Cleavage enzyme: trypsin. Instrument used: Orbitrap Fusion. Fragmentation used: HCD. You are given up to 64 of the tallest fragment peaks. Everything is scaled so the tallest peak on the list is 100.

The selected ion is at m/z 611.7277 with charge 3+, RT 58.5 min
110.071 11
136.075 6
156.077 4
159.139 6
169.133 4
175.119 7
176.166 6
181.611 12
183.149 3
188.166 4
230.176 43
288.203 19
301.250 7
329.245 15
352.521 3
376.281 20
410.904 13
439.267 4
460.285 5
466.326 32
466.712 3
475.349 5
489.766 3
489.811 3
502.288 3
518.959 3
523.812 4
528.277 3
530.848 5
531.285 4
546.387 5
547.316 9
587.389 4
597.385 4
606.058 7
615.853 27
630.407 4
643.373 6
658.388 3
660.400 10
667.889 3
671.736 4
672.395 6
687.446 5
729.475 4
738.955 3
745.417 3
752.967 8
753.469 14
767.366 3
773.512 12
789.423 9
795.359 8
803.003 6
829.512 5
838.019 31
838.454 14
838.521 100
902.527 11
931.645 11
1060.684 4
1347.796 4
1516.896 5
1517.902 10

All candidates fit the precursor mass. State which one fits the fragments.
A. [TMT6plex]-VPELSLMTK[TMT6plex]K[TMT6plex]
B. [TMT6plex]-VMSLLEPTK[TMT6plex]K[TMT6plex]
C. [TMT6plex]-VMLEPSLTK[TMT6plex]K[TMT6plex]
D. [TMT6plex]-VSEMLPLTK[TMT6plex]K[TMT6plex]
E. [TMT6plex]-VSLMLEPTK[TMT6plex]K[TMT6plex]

B
Matched b and y fragment ions: 3 for A, 13 for B, 5 for C, 4 for D and 10 for E.

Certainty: firm, 99%
Assigned peaks:
ion	m/z
a_1	301.25
b_1	329.25
y_1	376.28
b_2	460.29
y_4^2	466.33
y_5^2	530.85
b_3	547.32
y_6^2	587.39
parent-17^3	606.06
b_4	660.40
y_8^2	687.45
y_9^2	752.97
y_9^2 13C	753.47
b_6	902.53
y_4	931.65
y_5	1060.68